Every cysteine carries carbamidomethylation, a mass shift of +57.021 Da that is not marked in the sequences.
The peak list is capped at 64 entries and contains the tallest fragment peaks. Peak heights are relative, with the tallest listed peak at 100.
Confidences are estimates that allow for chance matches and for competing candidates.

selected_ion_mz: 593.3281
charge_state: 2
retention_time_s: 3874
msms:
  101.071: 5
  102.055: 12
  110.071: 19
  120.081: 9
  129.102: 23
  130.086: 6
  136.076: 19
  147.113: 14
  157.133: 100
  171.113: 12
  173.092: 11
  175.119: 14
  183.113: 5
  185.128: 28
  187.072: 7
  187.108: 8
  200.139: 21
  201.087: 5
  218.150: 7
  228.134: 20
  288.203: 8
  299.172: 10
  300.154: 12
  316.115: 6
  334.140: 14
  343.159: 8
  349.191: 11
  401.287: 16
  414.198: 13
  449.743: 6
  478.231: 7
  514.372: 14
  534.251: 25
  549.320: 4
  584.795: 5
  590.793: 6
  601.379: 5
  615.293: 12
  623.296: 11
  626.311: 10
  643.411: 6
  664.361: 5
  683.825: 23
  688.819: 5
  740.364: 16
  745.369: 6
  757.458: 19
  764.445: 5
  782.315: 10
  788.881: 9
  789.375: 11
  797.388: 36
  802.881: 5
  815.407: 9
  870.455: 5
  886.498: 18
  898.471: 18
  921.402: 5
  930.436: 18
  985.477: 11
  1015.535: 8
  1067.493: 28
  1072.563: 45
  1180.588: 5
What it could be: {"IGEENEILLR": 0.99}
Chemical formula: C51H88N14O18; Calculated monoisotopic mass: 1184.6401 Da; Precursor error: +1.3 ppm; Matched intensity: 21%; Backbone bonds with an ion: 9 of 9; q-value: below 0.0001; Order not shown by the fragments: none
Annotated peaks: immonium E at 102.055, b_2+ at 171.113, y_1+ at 175.119, y_2+ at 288.203, b_3+ at 300.154, y_3+ at 401.287, y_4+ at 514.372, y_5+ at 643.411, y_6+ at 757.458, y_7+ at 886.498, y_8+ at 1015.535, y_9+ at 1072.563
Likely also present: ALNLDAIHDTVHEMAK, charge 3, m/z 593.30; its peaks: y_1+ at 147.113, b_2+ at 185.128, y_2+ at 218.150, b_3+ at 299.172, y_3+ at 349.191, y_4+ at 478.231, y_5+ at 615.293, y_7+ at 815.407, y_8+ at 930.436, y_9+ at 1067.493

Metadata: Enzyme used for proteolysis: trypsin. The instrument was Orbitrap Exploris 480, and the fragmentation method was HCD.